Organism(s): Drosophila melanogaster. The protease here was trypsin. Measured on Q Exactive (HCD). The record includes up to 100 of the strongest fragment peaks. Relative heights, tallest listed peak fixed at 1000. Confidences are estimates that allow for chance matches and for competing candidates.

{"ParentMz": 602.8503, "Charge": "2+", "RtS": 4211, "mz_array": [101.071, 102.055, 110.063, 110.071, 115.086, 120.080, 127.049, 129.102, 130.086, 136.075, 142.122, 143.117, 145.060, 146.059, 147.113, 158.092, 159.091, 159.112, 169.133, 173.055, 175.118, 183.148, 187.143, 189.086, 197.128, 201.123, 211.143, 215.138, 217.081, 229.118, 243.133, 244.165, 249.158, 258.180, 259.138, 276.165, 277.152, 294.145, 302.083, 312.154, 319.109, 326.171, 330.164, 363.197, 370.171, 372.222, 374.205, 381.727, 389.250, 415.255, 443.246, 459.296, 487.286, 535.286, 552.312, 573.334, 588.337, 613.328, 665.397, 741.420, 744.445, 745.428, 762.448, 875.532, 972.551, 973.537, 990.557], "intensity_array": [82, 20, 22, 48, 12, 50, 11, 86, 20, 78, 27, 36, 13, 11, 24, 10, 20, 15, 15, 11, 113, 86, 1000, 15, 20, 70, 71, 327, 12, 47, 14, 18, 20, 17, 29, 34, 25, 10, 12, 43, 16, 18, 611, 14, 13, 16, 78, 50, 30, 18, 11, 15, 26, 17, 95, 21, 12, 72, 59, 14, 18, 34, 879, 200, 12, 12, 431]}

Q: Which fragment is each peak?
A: y1+ +R = 175.118; y2+ +T = 276.165; y3+ +L = 389.250; y4+ +Y = 552.312; y5+ +I = 665.397; y6+ +P = 762.448; y6++ = 381.727; y7+ +L = 875.532; y8+ +D = 990.557; b2+ +TL = 215.138; b3+ +D = 330.164; b4+ +L = 443.246; y1-NH3+ = 158.092; y2-NH3+ = 259.138; y3-NH3+ = 372.222; y4-NH3+ = 535.286; y6-NH3+ = 745.428; y8-H2O+ = 972.551; y8-NH3+ = 973.537; b2-H2O+ = 197.128; b3-H2O+ = 312.154; a2+ = 187.143; a4+ = 415.255; int. LP-CO = 183.148; int. LD-CO = 201.123; int. LP = 211.143; int. LD = 229.118; int. IY-CO = 249.158; int. IY = 277.152; int. DLP = 326.171; int. PIY = 374.205; int. LPIY = 487.286; int. PIYLT = 588.337; imm. Y = 136.075

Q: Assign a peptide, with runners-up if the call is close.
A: TLDLPIYLTR
Certainty: 99%
Alternative assignments: -

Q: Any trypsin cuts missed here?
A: There are none.

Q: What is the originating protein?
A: Coatomer subunit alpha (alphaCOP, O77285), residues 562 to 571.

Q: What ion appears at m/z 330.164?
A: The peak at m/z 330.164 is the ion b3+, which here means the first 3 residues (TLD), charge 1+.